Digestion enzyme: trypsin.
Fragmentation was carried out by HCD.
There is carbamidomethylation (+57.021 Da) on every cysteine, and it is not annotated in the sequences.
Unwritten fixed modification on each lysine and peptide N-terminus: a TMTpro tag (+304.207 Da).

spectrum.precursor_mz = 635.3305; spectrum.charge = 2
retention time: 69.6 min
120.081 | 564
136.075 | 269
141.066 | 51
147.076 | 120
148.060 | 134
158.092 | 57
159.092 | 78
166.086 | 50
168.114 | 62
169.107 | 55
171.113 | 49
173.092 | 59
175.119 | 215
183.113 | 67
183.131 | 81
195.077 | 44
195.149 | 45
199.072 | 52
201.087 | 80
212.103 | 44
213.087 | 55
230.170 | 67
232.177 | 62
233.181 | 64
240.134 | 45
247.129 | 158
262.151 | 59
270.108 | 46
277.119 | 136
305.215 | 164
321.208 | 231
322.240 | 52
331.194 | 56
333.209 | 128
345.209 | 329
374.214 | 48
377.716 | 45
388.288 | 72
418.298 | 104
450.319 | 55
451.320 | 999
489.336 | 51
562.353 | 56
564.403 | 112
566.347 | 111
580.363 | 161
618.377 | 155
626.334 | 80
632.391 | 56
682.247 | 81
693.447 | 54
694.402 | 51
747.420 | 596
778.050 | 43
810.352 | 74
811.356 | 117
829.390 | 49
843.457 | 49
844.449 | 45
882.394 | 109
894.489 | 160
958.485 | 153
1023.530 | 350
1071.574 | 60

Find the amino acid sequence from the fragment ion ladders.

Precursor neutral mass is 1268.646 Da (m/z 635.3305, charge state 2+).

Take a proton (1.007) as the start and read the b series from the N-terminus:
b1 418.298: +417.291 = L/I with the terminal +304.21
b2 489.336: +71.038 = A
b3 618.377: +129.041 = E
b4 747.420: +129.043 = E
b5 894.489: +147.069 = F
b6 1023.530: +129.041 = E
From the last b ion to the whole peptide (MH+ - H2O): 228.11 = a gap, perhaps D + L/I, or E + V, or M + P

Result: LAEEFE{228.11}, incomplete where a mass is shown. Any L could be I.

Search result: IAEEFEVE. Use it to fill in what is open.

228.11: VE, 228.111 by calculation
The whole peptide comes to 1268.646 Da, against 1268.646 measured.

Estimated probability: 99%
Annotation:
b(4)	747.420
immonium F	120.081
b(6)	1023.530
whole tag	305.215
b(5)	894.489
y(2)	247.129
b(3)	618.377
y(1)	148.060
b(1)	418.298
b(2)	489.336